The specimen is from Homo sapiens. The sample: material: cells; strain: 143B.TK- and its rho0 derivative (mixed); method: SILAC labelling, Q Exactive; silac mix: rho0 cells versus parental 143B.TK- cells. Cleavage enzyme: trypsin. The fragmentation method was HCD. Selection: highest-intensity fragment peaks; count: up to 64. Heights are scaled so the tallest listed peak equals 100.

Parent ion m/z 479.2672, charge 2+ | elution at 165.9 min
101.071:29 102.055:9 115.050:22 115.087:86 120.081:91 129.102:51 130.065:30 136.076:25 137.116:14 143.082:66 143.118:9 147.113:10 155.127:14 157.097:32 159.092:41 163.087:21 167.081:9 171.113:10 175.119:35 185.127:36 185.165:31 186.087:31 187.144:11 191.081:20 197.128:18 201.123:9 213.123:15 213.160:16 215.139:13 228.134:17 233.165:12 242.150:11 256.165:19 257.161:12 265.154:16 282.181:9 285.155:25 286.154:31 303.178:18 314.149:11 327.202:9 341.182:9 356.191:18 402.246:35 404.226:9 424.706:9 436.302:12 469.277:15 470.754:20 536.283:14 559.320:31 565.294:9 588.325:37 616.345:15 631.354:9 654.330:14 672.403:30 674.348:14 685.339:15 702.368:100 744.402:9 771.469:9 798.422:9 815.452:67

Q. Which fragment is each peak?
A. 175.119: y(1) +R | 303.178: y(2) +Q | 402.246: y(3) +V | 588.325: y(4) +W | 702.368: y(5) +N | 815.452: y(6) +I | 143.082: b(1) +[Carbamyl]-V | 256.165: b(2) +I | 286.154: y(2)-NH3 | 685.339: y(5)-NH3 | 798.422: y(6)-NH3 | 115.087: a(1) | 470.754: p-NH3++ | 101.071: immonium Q | 159.092: immonium W

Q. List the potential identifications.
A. [Carbamyl]-VINWVQR
Estimated confidence: 0.99